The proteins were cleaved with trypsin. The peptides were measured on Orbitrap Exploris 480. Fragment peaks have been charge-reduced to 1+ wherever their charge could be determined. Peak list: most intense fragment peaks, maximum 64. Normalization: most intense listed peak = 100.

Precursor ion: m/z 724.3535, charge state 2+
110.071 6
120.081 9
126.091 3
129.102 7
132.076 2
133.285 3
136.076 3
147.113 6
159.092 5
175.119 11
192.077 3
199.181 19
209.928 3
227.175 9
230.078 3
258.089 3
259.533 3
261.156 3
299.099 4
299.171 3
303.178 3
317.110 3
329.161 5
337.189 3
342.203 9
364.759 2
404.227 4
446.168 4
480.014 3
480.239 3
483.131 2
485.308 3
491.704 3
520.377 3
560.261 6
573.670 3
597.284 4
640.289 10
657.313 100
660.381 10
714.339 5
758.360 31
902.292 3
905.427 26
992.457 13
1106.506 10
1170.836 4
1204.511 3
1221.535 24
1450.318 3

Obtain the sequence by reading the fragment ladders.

Neutral mass 1446.692 Da (precursor m/z 724.3535, 2+).

y ions in order from the C-terminus, measured from water plus a proton (19.018):
y1 175.119: +156.101 = R
y2 303.178: +128.059 = Q
y4 560.261: +257.083 = perhaps C(+57.02) + P, or E + Q (order unknown)
y5 657.313: +97.052 = P
y6 758.360: +101.047 = T
y7 905.427: +147.067 = F
y8 992.457: +87.030 = S
y9 1106.506: +114.049 = N
y10 1221.535: +115.029 = D
Subtract the last y ion from the whole peptide (MH+): 226.16 = a mass that would fit L/I + L/I

Here is the b series, read from the N-terminus and starting from a proton (1.007):
b2 227.175: +226.168 = a mass that would fit L/I + L/I
b3 342.203: +115.028 = D

Combined: <gap 226.168>DNSFTP<gap 257.083>QR. These steps give only the mass of each gap.

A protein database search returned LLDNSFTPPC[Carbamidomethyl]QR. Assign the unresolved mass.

The gap of 226.168 is LL, calculated 226.168.
The gap of 257.083 is PC[Carbamidomethyl], calculated 257.083.
The whole peptide comes to 1446.693 Da, against 1446.692 measured.

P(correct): 99%
Fragment annotation: Imm-F (120.081), y1 (175.119), a2 (199.181), b2 (227.175), DN internal (230.078), PC[Carbamidomethyl] internal (258.089), DNS-H2O internal (299.099), y2 (303.178), DNS internal (317.110), b3 (342.203), y4 (560.261), y5-NH3 (640.289), y5 (657.313), y6 (758.360), y7 (905.427), y8 (992.457), y9 (1106.506), y10-NH3 (1204.511), y10 (1221.535)